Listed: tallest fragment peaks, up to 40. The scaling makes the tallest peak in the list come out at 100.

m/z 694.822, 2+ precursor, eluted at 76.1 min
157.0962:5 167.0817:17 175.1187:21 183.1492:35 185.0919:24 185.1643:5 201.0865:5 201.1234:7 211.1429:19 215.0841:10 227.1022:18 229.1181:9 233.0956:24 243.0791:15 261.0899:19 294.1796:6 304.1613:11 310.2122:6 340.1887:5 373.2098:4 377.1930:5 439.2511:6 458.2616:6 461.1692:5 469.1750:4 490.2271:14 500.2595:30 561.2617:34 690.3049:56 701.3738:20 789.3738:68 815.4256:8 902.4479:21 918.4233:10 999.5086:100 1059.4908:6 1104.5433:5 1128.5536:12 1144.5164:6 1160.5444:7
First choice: EMEPIVEAGEER
Assignment confidence: 0.99
Mods: none; Molecular formula: C57H93N15O23S; Calculated mass: 1387.6289 Da; Backbone bonds with an ion: 8 of 11; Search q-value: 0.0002; Specificity: one end was not made by the enzyme
Ion assignments: y1 (175.1187); y2 (304.1613); y4 (490.2271); y5 (561.2617); y6 (690.3049); y7 (789.3738); y9 (999.5086); y9^2+ (500.2595); y10 (1128.5536); b2 (261.0899); b2-18 (243.0791); b4-18 (469.1750); a2 (233.0956); int. PI-28 (183.1492); int. EA (201.0865); int. VE-28 (201.1234); int. PI (211.1429); int. EP (227.1022); int. VE (229.1181); int. PIV (310.2122); int. EPI (340.1887); int. EPIV (439.2511)

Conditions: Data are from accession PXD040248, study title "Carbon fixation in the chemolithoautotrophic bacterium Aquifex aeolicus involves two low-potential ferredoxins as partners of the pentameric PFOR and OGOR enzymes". The sample comes from Aquifex aeolicus. Recorded for this sample: strain: VF5; material: cells; medium: SME mineral medium with thiosulfate under H2/CO2; time: late exponential phase; extract: total protein extract (5% SDS), S-Trap digestion. Digestion protease: trypsin. Tandem mass spectra were obtained on Q Exactive by means of HCD fragmentation.